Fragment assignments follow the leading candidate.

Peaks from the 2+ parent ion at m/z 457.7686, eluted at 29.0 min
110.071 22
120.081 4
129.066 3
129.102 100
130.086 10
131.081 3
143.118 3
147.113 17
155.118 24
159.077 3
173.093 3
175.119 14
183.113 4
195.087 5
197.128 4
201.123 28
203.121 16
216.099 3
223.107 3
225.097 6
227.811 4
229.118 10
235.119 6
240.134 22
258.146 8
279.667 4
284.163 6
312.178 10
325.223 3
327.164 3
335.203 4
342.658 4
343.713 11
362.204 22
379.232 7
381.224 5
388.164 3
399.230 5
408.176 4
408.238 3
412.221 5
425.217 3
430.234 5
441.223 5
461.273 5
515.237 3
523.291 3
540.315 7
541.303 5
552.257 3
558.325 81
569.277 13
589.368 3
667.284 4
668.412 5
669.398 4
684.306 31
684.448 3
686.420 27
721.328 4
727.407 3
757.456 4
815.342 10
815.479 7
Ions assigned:
147.113 y1
362.204 y3
461.273 y4
558.325 y5
279.667 y5^2
686.420 y6
343.713 y6^2
408.238 y7^2
229.118 b2
129.102 y1-H2O
130.086 y1-NH3
258.146 y2-NH3
540.315 y5-H2O
541.303 y5-NH3
668.412 y6-H2O
669.398 y6-NH3
335.203 y6-NH3^2
399.230 y7-H2O^2
312.178 b6-NH3^2
201.123 a2
197.128 internal PV
216.099 internal SQ
284.163 internal PVS
325.223 internal KPV
412.221 internal PVSQ
Suggested sequence: VEKPVSQK - near certain
Modified residues: none
Precursor error: -0.7 ppm
Cleavages seen: 6 of 7
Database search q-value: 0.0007
Protein: Probable RNA-binding protein 19 (Rbm19, Q8R3C6)
Protein positions: 280-287
Observed mass: 913.523 Da
Order not fixed by the main ion series: S6-Q7

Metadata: Origin (species): Mus musculus. Digest: trypsin. Measured on Orbitrap Exploris 480 (HCD).